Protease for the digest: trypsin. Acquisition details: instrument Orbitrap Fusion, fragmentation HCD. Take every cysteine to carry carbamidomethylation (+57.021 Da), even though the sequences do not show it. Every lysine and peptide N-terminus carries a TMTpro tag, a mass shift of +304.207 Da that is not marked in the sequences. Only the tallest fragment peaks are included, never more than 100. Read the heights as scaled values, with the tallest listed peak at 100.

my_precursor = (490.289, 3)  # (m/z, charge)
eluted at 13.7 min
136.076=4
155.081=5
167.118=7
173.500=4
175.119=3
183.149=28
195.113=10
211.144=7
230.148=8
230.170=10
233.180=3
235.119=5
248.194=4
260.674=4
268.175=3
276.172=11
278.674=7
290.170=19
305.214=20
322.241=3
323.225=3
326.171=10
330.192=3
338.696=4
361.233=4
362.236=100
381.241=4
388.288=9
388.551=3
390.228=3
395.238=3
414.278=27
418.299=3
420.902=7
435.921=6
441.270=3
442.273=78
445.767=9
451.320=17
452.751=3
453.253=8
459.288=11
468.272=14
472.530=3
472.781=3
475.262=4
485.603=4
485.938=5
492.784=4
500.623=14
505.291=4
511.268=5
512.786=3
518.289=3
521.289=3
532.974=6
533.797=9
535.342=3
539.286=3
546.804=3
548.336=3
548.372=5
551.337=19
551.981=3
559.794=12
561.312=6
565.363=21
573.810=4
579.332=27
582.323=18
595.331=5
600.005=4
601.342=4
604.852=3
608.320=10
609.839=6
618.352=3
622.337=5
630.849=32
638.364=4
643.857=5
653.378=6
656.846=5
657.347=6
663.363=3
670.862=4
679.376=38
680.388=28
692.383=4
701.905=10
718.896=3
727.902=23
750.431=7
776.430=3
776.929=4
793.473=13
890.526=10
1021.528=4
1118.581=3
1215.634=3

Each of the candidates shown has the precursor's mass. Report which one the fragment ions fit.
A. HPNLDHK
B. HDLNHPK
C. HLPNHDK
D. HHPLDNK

(D)

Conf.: 99%
Fragment assignments:
290.170 b2++
305.214 tag ion
326.171 int PLD
338.696 b3++
395.238 b4++
414.278 a1
442.273 b1
445.767 y5++
451.320 y1
452.751 b5++
505.291 y6-H2O++
548.336 y2-NH3
551.337 a2
565.363 y2
579.332 b2
663.363 y3-NH3
680.388 y3
793.473 y4
890.526 y5